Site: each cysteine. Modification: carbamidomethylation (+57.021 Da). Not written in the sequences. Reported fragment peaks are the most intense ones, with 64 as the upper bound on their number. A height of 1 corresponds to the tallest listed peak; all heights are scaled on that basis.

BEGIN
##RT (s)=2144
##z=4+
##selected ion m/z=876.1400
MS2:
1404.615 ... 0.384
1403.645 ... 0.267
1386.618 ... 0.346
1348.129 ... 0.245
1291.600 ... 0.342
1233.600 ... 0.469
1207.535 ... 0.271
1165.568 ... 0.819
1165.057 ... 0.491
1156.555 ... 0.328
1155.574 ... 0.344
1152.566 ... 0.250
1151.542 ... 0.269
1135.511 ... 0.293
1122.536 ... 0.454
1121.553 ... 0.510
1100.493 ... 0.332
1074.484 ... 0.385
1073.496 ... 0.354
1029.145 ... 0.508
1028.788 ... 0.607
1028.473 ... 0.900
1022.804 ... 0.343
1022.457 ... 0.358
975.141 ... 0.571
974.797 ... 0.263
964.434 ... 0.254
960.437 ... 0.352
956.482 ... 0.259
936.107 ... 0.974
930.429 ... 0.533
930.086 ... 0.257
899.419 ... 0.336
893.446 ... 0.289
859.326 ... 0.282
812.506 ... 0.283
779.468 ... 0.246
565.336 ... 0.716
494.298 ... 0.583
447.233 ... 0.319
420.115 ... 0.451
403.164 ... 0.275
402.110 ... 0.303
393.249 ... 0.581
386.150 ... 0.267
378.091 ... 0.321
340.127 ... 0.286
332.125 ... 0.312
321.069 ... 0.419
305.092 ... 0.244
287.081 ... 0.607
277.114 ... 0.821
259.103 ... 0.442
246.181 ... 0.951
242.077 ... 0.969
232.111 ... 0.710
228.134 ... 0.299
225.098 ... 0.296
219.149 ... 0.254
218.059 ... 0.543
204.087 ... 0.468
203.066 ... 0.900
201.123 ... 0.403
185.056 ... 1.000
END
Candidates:
* DSGCCVQNDHSGCIQTQRKDCSETLATFVK | 90%
Modified residues: only the fixed ones | Formula: C139H225N45O53S4 | Precursor mass error: +3.8 ppm | Backbone bonds with an ion: 14 of 29 | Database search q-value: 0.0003 | Protein's organism: Homo sapiens | Measured neutral mass: 3500.531 Da | Order not fixed by the main ion series: D1-S2, G3-C4, V6-Q7, N8-D9, G12-I14, Q15-D20, C21-E23, T24-L25, V29-K30
Peak annotations: y2 at 246.181 | y3 at 393.249 | y4 at 494.298 | y5 at 565.336 | y7 at 779.468 | y10 at 1155.574 | y16^2 at 956.482 | y19^2 at 1121.553 | y20^2 at 1165.057 | y21^2 at 1233.600 | y23^2 at 1348.129 | y25^3 at 974.797 | y28^3 at 1100.493 | b2 at 203.066 | b4 at 420.115 | y20-NH3^2 at 1156.555 | y24-NH3^2 at 1403.645 | b2-H2O at 185.056 | b3-H2O at 242.077 | b4-H2O at 402.110 | int. SGC-H2O at 287.081 | int. SGC at 305.092 | int. DHS at 340.127 | int. GCC at 378.091 | y20^2 isotope at 1165.568

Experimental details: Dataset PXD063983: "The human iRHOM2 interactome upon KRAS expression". The origin of the sample is Homo sapiens. Conditions of this sample: material: cells (anti-HA immunoprecipitate); genotype: HA-iRhom2 wild type; treatment: KRAS G12V expression; medium: DMEM high glucose with 10% FBS; extract: anti-HA pull-down, on-bead tryptic digest. Proteolysis was carried out with trypsin. Peptides were fragmented with HCD and the spectra were recorded on Q Exactive.